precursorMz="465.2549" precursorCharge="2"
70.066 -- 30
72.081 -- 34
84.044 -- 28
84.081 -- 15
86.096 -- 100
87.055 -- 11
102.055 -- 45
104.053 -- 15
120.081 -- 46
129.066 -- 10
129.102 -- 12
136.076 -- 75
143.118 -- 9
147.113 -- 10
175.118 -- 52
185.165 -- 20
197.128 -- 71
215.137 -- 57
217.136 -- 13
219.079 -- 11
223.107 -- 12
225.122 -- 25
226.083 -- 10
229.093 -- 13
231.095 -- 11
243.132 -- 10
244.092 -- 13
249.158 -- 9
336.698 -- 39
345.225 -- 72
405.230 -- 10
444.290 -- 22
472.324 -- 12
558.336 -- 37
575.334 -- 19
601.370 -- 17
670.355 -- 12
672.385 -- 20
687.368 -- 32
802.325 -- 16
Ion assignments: 86.096 imm(L/I), 345.225 y3, 215.137 a2, 175.118 y1, 102.055 a1, 558.336 y5, 72.081 imm(V), 687.368 y6, 84.044 imm(E-H2O), 225.122 b2-H2O, 444.290 y4, 244.092 internal-EN, 670.355 y6-NH3, 87.055 imm(N), 226.083 internal-EN-H2O, 243.132 b2
Best match: ELENVGIR 99%
Modified residues: none | Monoisotopic mass: 928.4978 Da | Precursor error: -2.7 ppm | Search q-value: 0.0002 | Measured neutral mass: 928.495 Da | Residues the ladder does not order: E1-L2, G6-I7

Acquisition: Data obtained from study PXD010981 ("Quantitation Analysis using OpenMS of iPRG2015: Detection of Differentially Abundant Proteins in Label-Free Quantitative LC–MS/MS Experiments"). Taxon: Saccharomyces cerevisiae. Sample conditions: strain: S288c (ATCC 204508); material: tryptic digest of whole cells with spiked-in protein digests; spike-in mixture: sample 1. Proteins were subjected to digestion with trypsin. For these measurements the instrument was Q Exactive and fragmentation was done by HCD.